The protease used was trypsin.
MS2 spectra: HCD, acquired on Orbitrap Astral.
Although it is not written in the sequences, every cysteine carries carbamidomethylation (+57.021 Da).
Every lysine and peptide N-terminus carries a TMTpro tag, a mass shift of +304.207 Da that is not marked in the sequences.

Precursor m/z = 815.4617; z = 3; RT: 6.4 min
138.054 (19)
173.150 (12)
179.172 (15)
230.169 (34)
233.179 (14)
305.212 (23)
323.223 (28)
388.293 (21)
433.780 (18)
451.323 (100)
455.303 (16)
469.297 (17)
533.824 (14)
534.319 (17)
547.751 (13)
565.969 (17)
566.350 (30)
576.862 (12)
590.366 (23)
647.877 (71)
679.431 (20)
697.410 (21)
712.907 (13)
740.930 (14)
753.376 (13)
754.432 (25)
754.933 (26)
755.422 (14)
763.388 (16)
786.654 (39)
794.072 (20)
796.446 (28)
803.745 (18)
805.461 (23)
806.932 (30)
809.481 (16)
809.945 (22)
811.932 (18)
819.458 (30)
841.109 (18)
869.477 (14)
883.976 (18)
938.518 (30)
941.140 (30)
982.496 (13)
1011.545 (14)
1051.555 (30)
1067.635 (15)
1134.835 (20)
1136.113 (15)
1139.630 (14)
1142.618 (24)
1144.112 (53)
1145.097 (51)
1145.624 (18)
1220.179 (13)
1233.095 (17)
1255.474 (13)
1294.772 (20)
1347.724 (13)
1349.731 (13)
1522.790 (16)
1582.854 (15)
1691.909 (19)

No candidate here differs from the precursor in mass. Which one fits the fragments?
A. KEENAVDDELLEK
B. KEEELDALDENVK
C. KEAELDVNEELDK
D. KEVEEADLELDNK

The peptide is KEAELDVNEELDK (C). Counting the matched b and y ions gives 2 for A, 2 for B, 11 for C and 4 for D.

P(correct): 99%
Fragment matches: {"451.323": "y1", "566.350": "y2", "679.431": "y3", "1051.555": "y6", "433.780": "b2++", "469.297": "b3++", "533.824": "b4++", "590.366": "b5++", "647.877": "b6++", "697.410": "b7++", "754.432": "b8++", "809.945": "b9-H2O++", "305.212": "intact tag", "754.933": "b8++ isotope"}